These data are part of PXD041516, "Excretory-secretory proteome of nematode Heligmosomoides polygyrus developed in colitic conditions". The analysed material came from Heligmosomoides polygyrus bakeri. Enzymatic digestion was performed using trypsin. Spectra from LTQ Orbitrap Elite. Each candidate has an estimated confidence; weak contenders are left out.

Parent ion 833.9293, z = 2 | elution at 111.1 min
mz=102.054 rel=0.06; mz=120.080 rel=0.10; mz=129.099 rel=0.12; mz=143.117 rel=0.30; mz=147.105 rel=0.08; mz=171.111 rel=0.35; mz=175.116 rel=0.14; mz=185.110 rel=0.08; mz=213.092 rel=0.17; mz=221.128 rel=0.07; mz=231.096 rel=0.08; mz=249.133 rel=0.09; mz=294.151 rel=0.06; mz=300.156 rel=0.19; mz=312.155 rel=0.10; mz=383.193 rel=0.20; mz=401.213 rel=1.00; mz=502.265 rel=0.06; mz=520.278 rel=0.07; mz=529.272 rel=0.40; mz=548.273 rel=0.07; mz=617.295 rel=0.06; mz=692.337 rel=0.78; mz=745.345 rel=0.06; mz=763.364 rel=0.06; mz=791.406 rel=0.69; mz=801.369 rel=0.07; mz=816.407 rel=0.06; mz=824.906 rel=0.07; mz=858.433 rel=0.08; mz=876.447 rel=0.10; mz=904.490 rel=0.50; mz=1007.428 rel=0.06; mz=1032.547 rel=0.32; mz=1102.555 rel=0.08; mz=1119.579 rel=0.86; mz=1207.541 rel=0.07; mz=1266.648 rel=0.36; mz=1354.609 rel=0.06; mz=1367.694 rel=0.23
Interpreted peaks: 175.116 y1 +R; 401.213 y3 +PE; 529.272 y4 +Q; 692.337 y5 +Y; 791.406 y6 +V; 904.490 y7 +L; 1032.547 y8 +Q; 1119.579 y9 +S; 1367.694 y11 +TF; 171.111 b2 +GL; 300.156 b3 +E; 548.273 b5 +TF; 763.364 b7 +SQ; 876.447 b8 +L; 1266.648 b11 +VYQ; 1102.555 y9-NH3; 383.193 b4-H2O; 617.295 b6-H2O; 745.345 b7-H2O; 858.433 b8-H2O; 143.117 a2; 520.278 a5; 231.096 int ET; 102.054 E immonium; 120.080 F immonium
Sequence: GLETFSQLVYQPER [99%]
Modified residues: none
Precursor error: +4.7 ppm
Backbone bonds with an ion: 10 of 13
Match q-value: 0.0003
Protein match: Glycohydro_20b2 domain-containing protein (HPBE_LOCUS13476, A0A3P7Z4B1)
Location: 337-350
Species: Heligmosomoides polygyrus
Precursor neutral mass: 1665.844 Da